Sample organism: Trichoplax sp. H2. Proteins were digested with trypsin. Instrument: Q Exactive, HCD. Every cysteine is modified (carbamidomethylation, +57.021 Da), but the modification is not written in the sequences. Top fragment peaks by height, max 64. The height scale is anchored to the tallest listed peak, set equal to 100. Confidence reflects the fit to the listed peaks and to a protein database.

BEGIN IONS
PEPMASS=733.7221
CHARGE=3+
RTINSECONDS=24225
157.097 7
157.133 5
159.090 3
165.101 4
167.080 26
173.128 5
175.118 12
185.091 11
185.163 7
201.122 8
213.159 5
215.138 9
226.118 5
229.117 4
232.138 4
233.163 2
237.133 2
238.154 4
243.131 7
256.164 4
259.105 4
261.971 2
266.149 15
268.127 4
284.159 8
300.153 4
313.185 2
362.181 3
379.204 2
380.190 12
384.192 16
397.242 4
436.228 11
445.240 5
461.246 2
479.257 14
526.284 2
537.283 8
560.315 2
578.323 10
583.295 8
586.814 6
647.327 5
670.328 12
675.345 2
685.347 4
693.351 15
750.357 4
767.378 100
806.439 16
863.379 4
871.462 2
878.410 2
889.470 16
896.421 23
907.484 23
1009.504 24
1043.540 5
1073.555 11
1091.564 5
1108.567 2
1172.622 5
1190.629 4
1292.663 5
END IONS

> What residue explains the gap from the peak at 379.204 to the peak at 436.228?
Gap of 57.024 observed, consistent with residue mass 57.021 for glycine (G).

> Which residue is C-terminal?
R = arginine.

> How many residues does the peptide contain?
20 residues.

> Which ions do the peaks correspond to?
y1 +R 175.118
y2 +G 232.138
y3 +F 379.204
y4 +G 436.228
y5 +F 583.295
y6 +S 670.328
y7 +P 767.378
y7++ 384.192
y8 +E 896.421
y9 +I 1009.504
y10 +V 1108.567
y12 +PS 1292.663
b2 +EI 243.131
b3 +H 380.190
b4 +V 479.257
b5 +V 578.323
b6 +D 693.351
b7 +I 806.439
b8 +T 907.484
b10 +PS 1091.564
b11 +V 1190.629
y7-NH3 750.357
y8-H2O 878.410
b3-H2O 362.181
b4-H2O 461.246
b5-H2O 560.315
b6-H2O 675.345
b8-H2O 889.470
b8-H2O++ 445.240
b10-H2O 1073.555
b10-H2O++ 537.283
b11-H2O 1172.622
b11-H2O++ 586.814
a2 215.138
PS-CO internal 157.097
PS-H2O internal 167.080
PS internal 185.091
VI-CO internal 185.163
DI-CO internal 201.122
VI internal 213.159
DI internal 229.117
HV internal 237.133
PSV-H2O internal 266.149
PSV internal 284.159
PSVI internal 397.242
PSVIE internal 526.284

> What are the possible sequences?
#1 EIHVVDITPSVIEPSFGFGR (99%)

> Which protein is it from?
Glycine--tRNA ligase (TRIADDRAFT_33686, B3SD13, Trichoplax adhaerens), residues 508 to 527.

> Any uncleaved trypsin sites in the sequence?
No site was missed.

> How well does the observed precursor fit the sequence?
We calculate m/z 733.7197, so the error is +3.3 ppm.

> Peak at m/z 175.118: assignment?
m/z 175.118, ion y1, the last residue (R), charge 1+.